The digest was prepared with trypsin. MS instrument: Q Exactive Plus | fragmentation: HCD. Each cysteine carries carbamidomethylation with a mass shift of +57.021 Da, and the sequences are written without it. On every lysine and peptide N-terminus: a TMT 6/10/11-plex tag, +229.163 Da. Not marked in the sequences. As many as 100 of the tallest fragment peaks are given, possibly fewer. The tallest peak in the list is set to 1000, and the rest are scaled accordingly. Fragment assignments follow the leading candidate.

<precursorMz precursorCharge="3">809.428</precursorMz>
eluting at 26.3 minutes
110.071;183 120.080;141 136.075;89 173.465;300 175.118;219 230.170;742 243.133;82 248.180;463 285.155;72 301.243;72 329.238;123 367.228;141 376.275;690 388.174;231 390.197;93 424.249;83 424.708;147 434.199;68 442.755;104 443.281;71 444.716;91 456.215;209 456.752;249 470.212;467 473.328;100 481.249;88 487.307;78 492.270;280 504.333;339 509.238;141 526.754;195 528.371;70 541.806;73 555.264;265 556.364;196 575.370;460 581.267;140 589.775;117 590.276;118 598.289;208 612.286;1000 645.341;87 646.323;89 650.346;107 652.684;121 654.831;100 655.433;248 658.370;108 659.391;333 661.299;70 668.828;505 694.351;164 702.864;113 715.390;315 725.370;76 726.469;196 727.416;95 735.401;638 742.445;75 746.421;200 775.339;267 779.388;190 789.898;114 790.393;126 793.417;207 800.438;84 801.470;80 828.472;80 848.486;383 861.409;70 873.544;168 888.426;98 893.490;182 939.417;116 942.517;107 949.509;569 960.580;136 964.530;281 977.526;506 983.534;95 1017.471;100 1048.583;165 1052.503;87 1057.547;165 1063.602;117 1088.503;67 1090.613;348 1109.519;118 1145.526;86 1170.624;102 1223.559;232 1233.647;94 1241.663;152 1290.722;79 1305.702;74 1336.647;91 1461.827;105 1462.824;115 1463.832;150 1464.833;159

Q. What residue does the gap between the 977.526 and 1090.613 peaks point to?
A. Gap: 113.087 | Match: leucine or isoleucine (L/I) | Residue mass: 113.084

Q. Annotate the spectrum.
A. y1 (376.275); y2 (504.333); y3 (575.370); y4 (735.401); y5 (848.486); y6 (977.526); y7 (1090.613); b1 (367.228); b2 (424.249); b4 (650.346); b5 (779.388); b5^2+ (390.197); b6 (939.417); b6^2+ (470.212); b7 (1052.503); b7^2+ (526.754); b8 (1109.519); b8^2+ (555.264); b9 (1223.559); b9^2+ (612.286); b10 (1336.647); b10^2+ (668.828); b11^2+ (725.370); b12^2+ (789.898); y2-17 (487.307); internal LGN (285.155); H immonium (110.071); cleaved tag (230.170); b12^2+ isotope (790.393)

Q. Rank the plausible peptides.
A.
#1 HGPEECLGNIIELCAQK 0.90

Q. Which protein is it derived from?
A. Uncharacterized protein (CTHT_0038120, G0S8A4, Chaetomium thermophilum), residues 116 to 132.

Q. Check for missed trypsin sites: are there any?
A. None present.